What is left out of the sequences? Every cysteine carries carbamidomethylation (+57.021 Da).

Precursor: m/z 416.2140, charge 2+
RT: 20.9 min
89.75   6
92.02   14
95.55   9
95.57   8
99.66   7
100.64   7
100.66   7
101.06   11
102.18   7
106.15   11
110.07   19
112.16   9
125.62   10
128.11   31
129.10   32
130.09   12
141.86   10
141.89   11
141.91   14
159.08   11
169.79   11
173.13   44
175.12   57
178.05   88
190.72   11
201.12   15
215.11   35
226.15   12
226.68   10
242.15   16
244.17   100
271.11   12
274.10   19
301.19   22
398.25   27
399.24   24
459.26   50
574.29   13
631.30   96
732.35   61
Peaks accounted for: 244.17 y2 +PK, 459.26 y4 +SQ, 574.29 y5 +D, 631.30 y6 +G, 732.35 y7 +T, 201.12 b2 +VT, 129.10 y1-H2O, 130.09 y1-NH3, 226.15 y2-H2O, 173.13 a2, 159.08 internal-TG, 274.10 internal-TGD
Proposed sequence: VTGDSQPK, probability 0.99
Modified residues: none | Formula: C34H58N10O14 | Monoisotopic mass: 830.4134 Da | Precursor error: +0.1 ppm | Backbone bonds with an ion: 5 of 7 | Source protein: Signal recognition particle subunit SRP72 (SRP72, O76094) | Observed mass: 830.413 Da | Residues the ladder does not order: S5-Q6, P7-K8

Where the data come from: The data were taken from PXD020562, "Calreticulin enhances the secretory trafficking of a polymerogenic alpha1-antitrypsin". Material from Homo sapiens was analysed. Sample details: strain: Huh7.5; material: hepatoma cells; treatment: transfected with eYFP-ATZ; extract: GFP-Trap pull-down of eYFP-ATZ. The protease here was trypsin. Fragmentation type: HCD.